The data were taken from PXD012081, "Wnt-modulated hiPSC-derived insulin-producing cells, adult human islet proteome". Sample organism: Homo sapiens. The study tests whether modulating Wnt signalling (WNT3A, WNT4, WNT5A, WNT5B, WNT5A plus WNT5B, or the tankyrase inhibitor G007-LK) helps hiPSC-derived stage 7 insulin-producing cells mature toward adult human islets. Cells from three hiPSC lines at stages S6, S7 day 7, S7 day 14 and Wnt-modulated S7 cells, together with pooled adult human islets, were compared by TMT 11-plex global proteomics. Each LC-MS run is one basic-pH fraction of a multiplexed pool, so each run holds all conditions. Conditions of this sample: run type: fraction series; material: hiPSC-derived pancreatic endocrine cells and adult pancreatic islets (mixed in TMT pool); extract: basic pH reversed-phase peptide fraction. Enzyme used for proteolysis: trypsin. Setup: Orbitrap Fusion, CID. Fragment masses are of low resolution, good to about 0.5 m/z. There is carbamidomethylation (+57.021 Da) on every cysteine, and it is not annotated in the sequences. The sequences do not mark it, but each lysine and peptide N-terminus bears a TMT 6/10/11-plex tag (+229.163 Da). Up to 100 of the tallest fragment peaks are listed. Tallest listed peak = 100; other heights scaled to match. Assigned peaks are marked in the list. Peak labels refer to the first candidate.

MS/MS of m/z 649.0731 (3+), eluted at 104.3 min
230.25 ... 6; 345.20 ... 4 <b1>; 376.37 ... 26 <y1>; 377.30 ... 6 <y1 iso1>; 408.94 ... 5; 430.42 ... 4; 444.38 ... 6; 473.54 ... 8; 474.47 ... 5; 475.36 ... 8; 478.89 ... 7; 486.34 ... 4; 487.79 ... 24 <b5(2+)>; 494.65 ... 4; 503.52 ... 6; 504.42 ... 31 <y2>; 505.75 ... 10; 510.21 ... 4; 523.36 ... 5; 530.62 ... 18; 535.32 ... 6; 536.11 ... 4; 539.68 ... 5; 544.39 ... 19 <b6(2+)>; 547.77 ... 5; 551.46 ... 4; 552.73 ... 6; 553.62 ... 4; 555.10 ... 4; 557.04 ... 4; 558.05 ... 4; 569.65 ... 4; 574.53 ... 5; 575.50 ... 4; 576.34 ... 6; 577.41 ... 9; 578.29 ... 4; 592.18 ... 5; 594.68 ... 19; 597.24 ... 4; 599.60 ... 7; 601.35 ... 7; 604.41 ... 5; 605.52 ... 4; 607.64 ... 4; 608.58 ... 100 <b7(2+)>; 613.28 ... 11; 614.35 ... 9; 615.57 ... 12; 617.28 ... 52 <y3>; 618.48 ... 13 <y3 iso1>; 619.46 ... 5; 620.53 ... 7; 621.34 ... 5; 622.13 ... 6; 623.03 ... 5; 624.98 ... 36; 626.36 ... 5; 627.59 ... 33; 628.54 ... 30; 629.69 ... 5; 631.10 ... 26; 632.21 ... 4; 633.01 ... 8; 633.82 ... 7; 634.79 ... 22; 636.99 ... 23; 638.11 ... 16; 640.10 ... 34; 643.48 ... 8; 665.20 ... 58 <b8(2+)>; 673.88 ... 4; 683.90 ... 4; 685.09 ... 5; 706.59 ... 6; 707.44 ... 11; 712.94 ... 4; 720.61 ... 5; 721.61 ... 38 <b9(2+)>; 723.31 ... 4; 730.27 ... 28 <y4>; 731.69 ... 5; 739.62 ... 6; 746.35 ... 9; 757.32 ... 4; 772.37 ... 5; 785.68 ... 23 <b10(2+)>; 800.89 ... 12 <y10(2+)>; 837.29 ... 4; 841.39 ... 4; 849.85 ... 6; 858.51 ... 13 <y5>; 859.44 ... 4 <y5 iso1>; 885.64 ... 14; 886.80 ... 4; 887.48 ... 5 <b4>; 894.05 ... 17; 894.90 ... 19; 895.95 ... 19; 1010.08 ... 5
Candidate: DKNASLQLLQK
Assignment confidence: 99%
Chemical formula: C78[13C]12H156N19[15N]3O24
Calculated monoisotopic mass: 1944.1976 Da
Precursor error: -0.1 ppm
Cleavages seen: 8 of 10
Source protein: Pleckstrin homology-like domain family B member 1 (PHLDB1, Q86UU1)
Organism: Homo sapiens
Neutral mass: 1944.197 Da
Order not shown by the fragments: K2-A4